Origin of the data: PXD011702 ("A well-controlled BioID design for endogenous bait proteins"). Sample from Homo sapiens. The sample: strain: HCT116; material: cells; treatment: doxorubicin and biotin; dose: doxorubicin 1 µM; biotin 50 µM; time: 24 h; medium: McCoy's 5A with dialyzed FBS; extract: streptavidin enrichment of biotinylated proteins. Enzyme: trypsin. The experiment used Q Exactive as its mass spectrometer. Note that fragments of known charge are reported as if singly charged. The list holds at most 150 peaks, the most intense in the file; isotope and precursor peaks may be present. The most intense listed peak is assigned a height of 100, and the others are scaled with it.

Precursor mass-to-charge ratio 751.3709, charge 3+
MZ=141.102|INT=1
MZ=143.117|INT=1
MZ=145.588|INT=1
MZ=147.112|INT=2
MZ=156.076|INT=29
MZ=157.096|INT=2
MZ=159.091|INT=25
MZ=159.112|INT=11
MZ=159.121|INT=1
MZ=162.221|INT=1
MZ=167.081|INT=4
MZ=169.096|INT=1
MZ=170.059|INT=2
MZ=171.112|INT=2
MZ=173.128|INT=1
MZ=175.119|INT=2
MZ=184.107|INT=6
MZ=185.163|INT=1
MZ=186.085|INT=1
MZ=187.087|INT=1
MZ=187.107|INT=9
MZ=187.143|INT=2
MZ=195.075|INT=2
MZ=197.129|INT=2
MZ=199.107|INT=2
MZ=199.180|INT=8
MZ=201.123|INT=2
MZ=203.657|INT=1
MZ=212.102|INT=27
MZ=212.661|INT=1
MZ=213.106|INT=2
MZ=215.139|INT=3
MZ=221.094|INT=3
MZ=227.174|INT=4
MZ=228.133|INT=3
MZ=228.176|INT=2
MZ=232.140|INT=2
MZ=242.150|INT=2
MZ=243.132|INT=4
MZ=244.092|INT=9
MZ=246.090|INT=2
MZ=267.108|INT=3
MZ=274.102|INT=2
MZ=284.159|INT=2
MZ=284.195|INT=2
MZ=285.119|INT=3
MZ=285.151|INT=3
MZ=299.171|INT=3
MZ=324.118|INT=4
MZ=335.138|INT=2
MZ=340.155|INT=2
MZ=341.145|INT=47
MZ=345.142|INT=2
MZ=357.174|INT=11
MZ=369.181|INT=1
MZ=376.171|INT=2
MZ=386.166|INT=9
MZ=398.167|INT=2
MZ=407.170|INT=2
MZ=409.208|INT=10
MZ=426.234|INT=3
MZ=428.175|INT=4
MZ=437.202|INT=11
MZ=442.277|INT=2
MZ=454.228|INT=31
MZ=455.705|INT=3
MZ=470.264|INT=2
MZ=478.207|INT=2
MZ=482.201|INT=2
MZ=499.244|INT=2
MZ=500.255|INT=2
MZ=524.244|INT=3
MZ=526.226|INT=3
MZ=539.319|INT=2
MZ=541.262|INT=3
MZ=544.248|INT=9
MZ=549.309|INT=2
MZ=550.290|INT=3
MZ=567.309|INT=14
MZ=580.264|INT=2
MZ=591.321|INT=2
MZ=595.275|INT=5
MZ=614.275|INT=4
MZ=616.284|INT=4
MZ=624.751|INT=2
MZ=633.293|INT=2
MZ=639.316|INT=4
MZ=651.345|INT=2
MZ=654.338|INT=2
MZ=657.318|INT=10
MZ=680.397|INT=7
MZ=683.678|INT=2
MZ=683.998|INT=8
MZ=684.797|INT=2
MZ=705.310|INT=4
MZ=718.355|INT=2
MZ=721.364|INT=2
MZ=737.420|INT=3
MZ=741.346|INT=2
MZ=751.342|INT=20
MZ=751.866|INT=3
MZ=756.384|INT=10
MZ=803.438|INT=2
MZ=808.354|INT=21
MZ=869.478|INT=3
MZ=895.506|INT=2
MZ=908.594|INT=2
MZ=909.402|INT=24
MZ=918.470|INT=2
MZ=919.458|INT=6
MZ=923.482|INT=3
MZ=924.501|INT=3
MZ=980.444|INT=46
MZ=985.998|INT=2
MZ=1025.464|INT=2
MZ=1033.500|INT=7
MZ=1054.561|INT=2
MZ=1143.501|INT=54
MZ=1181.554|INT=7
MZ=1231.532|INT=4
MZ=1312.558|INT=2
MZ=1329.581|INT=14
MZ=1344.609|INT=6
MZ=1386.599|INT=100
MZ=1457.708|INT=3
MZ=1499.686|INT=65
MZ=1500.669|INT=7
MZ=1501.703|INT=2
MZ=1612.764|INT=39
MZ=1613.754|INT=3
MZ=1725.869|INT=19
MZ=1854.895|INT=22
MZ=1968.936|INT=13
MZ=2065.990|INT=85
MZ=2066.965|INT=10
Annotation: [(156.076, "y(1) +H"), (285.119, "y(2) +E"), (386.166, "y(3) +T"), (499.244, "y(4) +I"), (614.275, "y(5) +D"), (376.171, "y(6)^2 +H"), (808.354, "y(7) +G"), (909.402, "y(8) +T"), (980.444, "y(9) +A"), (1143.501, "y(10) +Y"), (1329.581, "y(11) +W"), (1386.599, "y(12) +G"), (1499.686, "y(13) +L"), (1612.764, "y(14) +I"), (1854.895, "y(16) +EL"), (1968.936, "y(17) +N"), (2065.990, "y(18) +P"), (1033.500, "y(18)^2"), (187.107, "b(2) +VS"), (284.159, "b(3) +P"), (267.108, "y(2)-H2O"), (684.797, "y(12)-H2O^2"), (741.346, "y(13)-H2O^2"), (169.096, "b(2)-H2O"), (159.112, "a(2)"), (143.117, "int(LG-CO)"), (171.112, "int(LG)"), (184.107, "int(PN-CO)"), (187.143, "int(IT-CO)"), (197.129, "int(IT-H2O)"), (199.180, "int(LI-CO)"), (212.102, "int(PN)"), (215.139, "int(IT)"), (227.174, "int(LI)"), (243.132, "int(EL)"), (244.092, "int(NE)"), (284.195, "int(ILG)"), (341.145, "int(PNE)"), (357.174, "int(NEL)"), (407.170, "int(GWY)"), (428.175, "int(SPNE)"), (454.228, "int(PNEL)"), (478.207, "int(GWYA)"), (567.309, "int(PNELI)"), (680.397, "int(PNELIL)"), (159.091, "imm(W)"), (213.106, "int(PN) 13C"), (1613.754, "y(14) 13C")]
Assignment: VSPNELILGWYATGHDITEH - 99%
Precursor error: -0.0 ppm
Matched intensity: 72%
Cleavages seen: 17 of 19
Observed mass: 2251.091 Da
Residues the ladder does not order: V1-S2, E5-L6